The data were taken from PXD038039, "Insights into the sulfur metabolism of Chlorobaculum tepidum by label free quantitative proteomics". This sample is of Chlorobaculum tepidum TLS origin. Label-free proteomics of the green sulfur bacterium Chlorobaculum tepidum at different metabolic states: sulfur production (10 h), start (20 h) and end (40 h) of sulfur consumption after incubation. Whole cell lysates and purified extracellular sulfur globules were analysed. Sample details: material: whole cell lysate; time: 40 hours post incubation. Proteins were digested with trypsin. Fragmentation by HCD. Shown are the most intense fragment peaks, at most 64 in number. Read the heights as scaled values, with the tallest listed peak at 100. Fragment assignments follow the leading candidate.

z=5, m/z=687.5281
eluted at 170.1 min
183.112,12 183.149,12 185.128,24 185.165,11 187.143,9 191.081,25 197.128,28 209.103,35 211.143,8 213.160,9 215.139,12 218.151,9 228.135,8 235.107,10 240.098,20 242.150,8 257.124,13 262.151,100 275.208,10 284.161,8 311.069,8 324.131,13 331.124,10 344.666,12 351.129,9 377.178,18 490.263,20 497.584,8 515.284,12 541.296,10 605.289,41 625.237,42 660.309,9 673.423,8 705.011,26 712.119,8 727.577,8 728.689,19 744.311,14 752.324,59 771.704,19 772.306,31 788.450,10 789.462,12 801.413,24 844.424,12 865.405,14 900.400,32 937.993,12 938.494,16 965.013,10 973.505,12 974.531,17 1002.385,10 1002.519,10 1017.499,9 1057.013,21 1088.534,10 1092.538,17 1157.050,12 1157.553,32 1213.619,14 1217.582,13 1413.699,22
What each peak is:
262.151  y2
377.178  y3
490.263  y4
605.289  y5
752.324  y6
865.405  y7
209.103  b2
324.131  b3
625.237  b5
772.306  b6
900.400  b7
1057.013  b18++
705.011  b18+++
1092.538  b19++
728.689  b19+++
1157.050  b20++
771.704  b20+++
801.413  y7-CH4SO
744.311  a6
197.128  int(PV)
242.150  int(QI)
257.124  int(QQ)
284.161  int(PVS)
1157.553  b20++ 13C
Rank 1: HADWDFKPVSEIGRPFTEAEQQIM[+15.9949]DIDSR
Chance of being right: 0.99
Alternatives: n/a
Formula: C150H225N41O50S
Calculated mass: 3432.6045 Da
Mass error: -0.1 ppm
Cleavages seen: 14 of 28
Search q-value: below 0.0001
From protein: Citrate lyase, subunit1 (CT1089, Q8KDG1)
Residues whose order the peaks leave open: H1-A2, W4-D5, P8-E18, S28-R29